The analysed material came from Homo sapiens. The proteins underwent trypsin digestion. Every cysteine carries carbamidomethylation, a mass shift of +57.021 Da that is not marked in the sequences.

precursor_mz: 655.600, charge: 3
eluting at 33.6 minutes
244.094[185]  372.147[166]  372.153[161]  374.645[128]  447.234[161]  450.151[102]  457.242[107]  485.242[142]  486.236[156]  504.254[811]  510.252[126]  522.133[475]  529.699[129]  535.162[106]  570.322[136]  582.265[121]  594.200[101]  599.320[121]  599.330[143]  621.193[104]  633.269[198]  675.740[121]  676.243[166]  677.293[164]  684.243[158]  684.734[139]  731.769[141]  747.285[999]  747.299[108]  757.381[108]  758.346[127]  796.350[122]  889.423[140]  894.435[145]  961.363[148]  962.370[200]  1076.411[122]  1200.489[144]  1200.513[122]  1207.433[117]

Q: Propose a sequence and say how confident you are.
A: AGDQIICMDDVY[Phospho]GGTNR
Probability correct: 99%

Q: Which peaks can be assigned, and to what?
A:
y6 747.285
y5 504.254
CMDD internal 522.133
b3 244.094
y11-NH3(2+) iso1 676.243
b4 372.153
y4 447.234
y11(2+) 684.243
y5-H2O 486.236
b5 485.242
y12-H2O(2+) 731.769
y9-H2O(2+) 529.699
b7 758.346
y9 1076.411
b11-H2O 1200.513
y11-NH3(2+) 675.740
y10 1207.433
a5 457.242

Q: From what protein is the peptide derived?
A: Cystathionine gamma-lyase (CTH, P32929), residues 103 to 119.